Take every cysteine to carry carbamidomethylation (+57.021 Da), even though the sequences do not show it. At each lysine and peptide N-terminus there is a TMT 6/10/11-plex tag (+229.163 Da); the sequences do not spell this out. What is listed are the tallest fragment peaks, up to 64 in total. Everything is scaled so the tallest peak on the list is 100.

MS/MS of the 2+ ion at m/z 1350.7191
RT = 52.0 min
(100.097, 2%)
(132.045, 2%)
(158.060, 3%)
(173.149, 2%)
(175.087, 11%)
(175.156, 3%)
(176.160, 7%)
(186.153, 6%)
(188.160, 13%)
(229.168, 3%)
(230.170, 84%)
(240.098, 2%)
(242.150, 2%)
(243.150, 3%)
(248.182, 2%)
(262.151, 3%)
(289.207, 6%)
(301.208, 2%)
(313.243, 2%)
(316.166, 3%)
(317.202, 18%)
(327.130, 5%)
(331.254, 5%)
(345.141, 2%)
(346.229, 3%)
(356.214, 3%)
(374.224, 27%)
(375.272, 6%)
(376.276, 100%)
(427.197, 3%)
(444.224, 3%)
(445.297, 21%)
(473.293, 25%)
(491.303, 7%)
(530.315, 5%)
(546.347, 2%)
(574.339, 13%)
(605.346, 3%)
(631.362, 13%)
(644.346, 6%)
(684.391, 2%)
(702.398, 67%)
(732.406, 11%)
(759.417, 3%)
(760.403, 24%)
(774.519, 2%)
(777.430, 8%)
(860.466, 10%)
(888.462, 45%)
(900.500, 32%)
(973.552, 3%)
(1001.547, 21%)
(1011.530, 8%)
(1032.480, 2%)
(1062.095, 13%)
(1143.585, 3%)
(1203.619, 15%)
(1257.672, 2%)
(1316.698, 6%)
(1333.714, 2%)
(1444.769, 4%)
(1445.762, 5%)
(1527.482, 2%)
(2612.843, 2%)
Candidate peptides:
  SGVTGEQIW[Oxidation]LQINEPTPNDK | fairly confident
Chemical formula: C113[13C]8H192N28[15N]2O39
Matched intensity: 82%
Protein: Myomesin-1 (Myom1, Q62234)
Position in protein: 1489-1508
Neutral mass: 2699.424 Da
Order not fixed by the main ion series: N13-E14, P15-T16
Fragment assignments: 376.276 y(1), 491.303 y(2), 605.346 y(3), 702.398 y(4), 900.500 y(6), 1143.585 y(8), 317.202 b(1), 374.224 b(2), 473.293 b(3), 574.339 b(4), 631.362 b(5), 760.403 b(6), 888.462 b(7), 1001.547 b(8), 1203.619 b(9), 1316.698 b(10), 1444.769 b(11), 684.391 y(4)-H2O, 1011.530 y(7)-H2O, 356.214 b(2)-H2O, 289.207 a(1), 346.229 a(2), 445.297 a(3), 546.347 a(4), 732.406 a(6), 860.466 a(7), 973.552 a(8), 242.150 int(QI), 316.166 int(IW[Oxidation]), 327.130 int(PND), 444.224 int(QIW[Oxidation]), 230.170 tag ion, 1445.762 b(11) M+1

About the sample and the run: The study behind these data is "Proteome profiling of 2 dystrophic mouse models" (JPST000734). This sample is of Mus musculus origin. Conditions of this sample: strain: C57BL/6 background; material: tibialis anterior muscle; health: mixed: healthy and Duchenne muscular dystrophy models; time: 16 weeks of age; multiplexed genotypes: wild type, mdx, mdx52 (3 mice each); fraction: IEF fraction 30. Protein cleavage by trypsin. Fragmentation: HCD; instrument: Q Exactive.